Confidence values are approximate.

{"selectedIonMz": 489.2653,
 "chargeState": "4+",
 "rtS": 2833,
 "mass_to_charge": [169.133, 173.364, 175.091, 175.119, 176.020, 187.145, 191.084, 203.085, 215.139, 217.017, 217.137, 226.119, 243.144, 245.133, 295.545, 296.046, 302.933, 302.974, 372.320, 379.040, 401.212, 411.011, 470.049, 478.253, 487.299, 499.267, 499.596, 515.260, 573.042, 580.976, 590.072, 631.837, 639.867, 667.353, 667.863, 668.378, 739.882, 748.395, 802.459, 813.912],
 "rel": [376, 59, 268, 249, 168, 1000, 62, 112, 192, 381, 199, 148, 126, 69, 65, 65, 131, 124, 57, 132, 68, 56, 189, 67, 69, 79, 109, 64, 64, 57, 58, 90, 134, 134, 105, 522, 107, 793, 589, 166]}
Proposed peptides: {"TILMC(cam)GPLIKEETHRR": "90%"}
Chemical formula: C83H144N26O24S2
Precursor error: +1.7 ppm
Share of listed intensity explained: 48%
Cleavages seen: 7 of 15
Organism: Homo sapiens
Measured neutral mass: 1953.032 Da
Residues the ladder does not order: T1-I2, P7-I9, K10-R15
Ions assigned:
a2: 187.145
y12^2: 748.395
y11^2: 668.378
y1: 175.119
LM-CO internal: 217.137
b2: 215.139
y13^2: 813.912
y10^2: 639.867
y12-NH3^2: 739.882
y12^3: 499.267
LM internal: 245.133
y7^2: 478.253

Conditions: Sample species: Homo sapiens. Affinity purification–mass spectrometry to identify interaction partners of the histone acetyltransferase KAT6A. FLAG-HA-tagged wild-type KAT6A, a winged helix WH1 KQ-AA DNA-binding mutant and a FLAG-HA-GFP control were stably expressed in HEK293 cells and immunoprecipitated, in biological triplicates. Sample conditions: strain: HEK293; material: cells; extract: FLAG immunoprecipitation. The sample was digested using trypsin. Instrument: Q Exactive HF, HCD.